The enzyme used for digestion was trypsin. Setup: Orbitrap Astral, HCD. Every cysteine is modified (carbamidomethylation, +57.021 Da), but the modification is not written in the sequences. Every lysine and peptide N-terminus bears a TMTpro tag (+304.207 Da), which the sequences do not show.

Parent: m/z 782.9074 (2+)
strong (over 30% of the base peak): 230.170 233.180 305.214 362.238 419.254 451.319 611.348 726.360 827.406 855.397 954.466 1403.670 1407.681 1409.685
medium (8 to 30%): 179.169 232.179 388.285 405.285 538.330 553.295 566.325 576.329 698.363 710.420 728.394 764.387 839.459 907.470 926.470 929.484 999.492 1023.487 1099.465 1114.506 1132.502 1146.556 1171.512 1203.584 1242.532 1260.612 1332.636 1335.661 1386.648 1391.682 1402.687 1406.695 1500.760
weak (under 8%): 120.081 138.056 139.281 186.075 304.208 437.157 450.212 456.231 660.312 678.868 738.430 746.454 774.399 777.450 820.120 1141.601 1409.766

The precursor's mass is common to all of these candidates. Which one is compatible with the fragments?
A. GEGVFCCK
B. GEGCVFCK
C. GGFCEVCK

Option: C; peptide: GGFCEVCK.

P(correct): 99%
Fragment matches: 855.397 b5 | 954.466 b6 | 611.348 y2 | 451.319 y1 | 305.214 tag ion | 827.406 a5 | 726.360 b4 | 362.238 b1 | 419.254 b2 | 710.420 y3 | 566.325 b3 | 926.470 a6 | 538.330 a3 | 1114.506 b7 | 999.492 y5 | 1203.584 y7 | 839.459 y4 | 698.363 a4 | 1146.556 y6 | 774.399 p-NH3^2 | 120.081 immonium F